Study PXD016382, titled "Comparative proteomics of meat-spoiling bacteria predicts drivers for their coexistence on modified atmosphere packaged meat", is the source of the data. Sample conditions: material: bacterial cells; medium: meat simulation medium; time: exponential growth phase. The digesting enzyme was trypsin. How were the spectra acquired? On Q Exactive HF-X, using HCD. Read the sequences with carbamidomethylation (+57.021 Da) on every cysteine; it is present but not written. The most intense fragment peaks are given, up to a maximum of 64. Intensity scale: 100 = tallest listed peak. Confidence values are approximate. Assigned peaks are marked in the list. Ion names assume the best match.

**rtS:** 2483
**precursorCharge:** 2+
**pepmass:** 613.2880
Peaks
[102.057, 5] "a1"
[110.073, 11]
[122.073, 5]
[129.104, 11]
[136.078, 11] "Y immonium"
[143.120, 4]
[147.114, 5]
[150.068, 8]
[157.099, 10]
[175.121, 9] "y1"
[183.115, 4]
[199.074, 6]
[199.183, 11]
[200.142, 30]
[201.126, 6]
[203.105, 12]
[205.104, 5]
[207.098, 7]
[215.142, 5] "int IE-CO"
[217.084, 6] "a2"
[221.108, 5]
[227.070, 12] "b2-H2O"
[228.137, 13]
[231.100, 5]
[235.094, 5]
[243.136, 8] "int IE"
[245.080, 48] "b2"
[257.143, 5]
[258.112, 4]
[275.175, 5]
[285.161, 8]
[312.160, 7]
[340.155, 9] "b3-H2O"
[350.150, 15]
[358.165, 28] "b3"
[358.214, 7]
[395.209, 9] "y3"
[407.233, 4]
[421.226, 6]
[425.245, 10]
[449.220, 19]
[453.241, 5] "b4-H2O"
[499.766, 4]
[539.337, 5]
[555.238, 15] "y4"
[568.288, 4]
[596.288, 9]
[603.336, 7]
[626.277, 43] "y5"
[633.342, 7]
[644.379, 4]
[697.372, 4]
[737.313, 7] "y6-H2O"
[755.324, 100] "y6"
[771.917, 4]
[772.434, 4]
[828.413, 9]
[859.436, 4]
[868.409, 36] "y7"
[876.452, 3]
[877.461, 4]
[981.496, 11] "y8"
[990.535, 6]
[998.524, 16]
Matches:
* EDLIEACGYR [near certain, 99%]
Modifications: only the fixed ones | Molecular formula: C51H80N14O19S | Calculated monoisotopic mass: 1224.5445 Da | Precursor mass error: +13.8 ppm | Intensity explained: 51% | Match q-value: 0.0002 | Protein's organism: Carnobacterium maltaromaticum | Observed mass: 1224.561 Da | Order not fixed by the main ion series: E1-D2, G8-Y9
Likely also present: NIGIMAHVDAGK (2+, m/z 613.33): y1 147.11, b2 228.14, y3 275.18, b3 285.16, y7 697.37, y8 828.41, y10 998.52